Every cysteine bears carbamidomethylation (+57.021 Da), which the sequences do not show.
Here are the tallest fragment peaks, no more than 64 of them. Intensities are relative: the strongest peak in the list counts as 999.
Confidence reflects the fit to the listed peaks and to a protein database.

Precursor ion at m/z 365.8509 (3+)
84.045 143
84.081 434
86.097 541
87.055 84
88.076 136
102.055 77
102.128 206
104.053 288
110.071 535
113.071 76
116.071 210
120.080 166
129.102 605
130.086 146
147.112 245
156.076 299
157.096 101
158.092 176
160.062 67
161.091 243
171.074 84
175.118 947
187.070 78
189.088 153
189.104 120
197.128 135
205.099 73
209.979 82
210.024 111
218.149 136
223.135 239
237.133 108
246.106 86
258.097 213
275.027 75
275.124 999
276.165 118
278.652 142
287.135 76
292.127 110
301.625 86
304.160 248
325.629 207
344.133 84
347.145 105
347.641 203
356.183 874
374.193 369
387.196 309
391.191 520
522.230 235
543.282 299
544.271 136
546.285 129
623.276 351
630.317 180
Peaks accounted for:
ion	m/z
y1 +R	175.118
y2 +E	304.160
y3 +S	391.191
y4 +M	522.230
y5 +T	623.276
b2 +HH	275.124
b3 +V	374.193
b4 2+ +V	237.133
y1-NH3	158.092
y2-NH3	287.135
b3-H2O	356.183
b5-H2O 2+	278.652
imm(E-H2O)	84.045
imm(E)	102.055
imm(M)	104.053
imm(H)	110.071
Candidate: HHVVTMSER
Assignment confidence: 99%
Runners-up: n/a
Calculated mass: 1094.5291 Da | Precursor mass error: +1.6 ppm | Intensity explained: 46% | Bond coverage: 7 of 8 | Protein match: Dystonin (Dst, A0A8I5ZQD4) | Location: 467-475 | Precursor neutral mass: 1094.531 Da | Stretches of unproven order: none

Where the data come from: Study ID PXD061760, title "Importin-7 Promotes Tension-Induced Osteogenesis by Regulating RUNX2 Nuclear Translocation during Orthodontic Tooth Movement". The sample under study is from Rattus norvegicus. Sample details: material: bone marrow mesenchymal stem cells (lysate); pull-down: IgG control; extract: immunoprecipitate. The sample was digested using trypsin. Spectra from Q Exactive. Fragment peaks have been charge-reduced to 1+ wherever their charge could be determined.